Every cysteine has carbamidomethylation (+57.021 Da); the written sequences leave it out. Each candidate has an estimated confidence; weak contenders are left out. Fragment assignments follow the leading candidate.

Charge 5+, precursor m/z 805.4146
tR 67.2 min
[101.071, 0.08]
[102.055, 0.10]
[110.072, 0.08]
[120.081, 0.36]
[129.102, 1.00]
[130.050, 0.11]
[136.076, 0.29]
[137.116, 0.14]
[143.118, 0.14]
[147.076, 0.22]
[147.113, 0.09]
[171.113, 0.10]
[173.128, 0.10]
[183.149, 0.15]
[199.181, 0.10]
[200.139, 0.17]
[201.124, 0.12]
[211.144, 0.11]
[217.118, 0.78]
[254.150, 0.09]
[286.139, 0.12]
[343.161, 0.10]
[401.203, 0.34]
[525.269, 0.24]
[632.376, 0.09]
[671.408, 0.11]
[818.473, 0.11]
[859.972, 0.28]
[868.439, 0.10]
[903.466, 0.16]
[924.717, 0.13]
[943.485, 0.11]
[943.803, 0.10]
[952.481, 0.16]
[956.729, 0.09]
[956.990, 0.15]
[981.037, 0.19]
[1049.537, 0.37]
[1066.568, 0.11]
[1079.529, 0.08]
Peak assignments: immonium E (102.055), immonium F (120.081), y1-H2O (129.102), immonium Y (136.076), y1 (147.113), b2 (200.139), b9-NH3(2+) (525.269), y12(2+) (632.376), y7 (671.408), y8 (818.473), b9-NH3 (1049.537)
Putative IDs:
1. AKEFTNVYIKNFGEDMDDERLKDLFGKFGPALSVK as its M+1 isotope [55%]
2. something unlisted [45%]
Precursor neutral mass: 4022.037 Da (M+1 peak)

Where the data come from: Species of origin: Homo sapiens. Sample conditions: strain: MCF-7; material: cell lysate; method: SILAC, Q Exactive; silac pair: MCF-7 vs MCF-7 control. For digestion, trypsin was used. Which fragmentation method? HCD.